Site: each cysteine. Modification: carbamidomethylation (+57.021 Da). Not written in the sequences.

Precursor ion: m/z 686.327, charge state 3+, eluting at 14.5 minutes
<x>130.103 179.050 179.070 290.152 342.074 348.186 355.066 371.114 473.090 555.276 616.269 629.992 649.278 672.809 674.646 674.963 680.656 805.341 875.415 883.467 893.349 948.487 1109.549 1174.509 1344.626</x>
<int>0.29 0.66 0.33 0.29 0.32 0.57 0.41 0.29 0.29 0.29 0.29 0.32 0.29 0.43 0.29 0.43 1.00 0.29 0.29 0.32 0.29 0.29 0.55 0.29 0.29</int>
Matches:
  GLHGEHTESPEGIHDISNK, 90%
Modified residues: none
Backbone bonds with an ion: 6 of 18
Stretches of unproven order: G1-H3, G4-S9, P10-E11, H14-I16, S17-K19
Assigned peaks:
- 348.186: y3
- 555.276: y10++
- 616.269: b12++
- 672.809: b13++
- 680.656: parent-NH3+++
- 875.415: y16++
- 883.467: y8
- 1109.549: y10
- 1174.509: b11
- 1344.626: b13

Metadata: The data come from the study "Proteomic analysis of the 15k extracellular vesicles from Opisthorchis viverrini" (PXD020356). Sample from Opisthorchis viverrini. Recorded for this sample: material: extracellular vesicles pelleting at 15,000 g (microvesicles); extract: EV cargo (luminal) proteins. Digest: trypsin. The instrument in this experiment was TripleTOF 6600.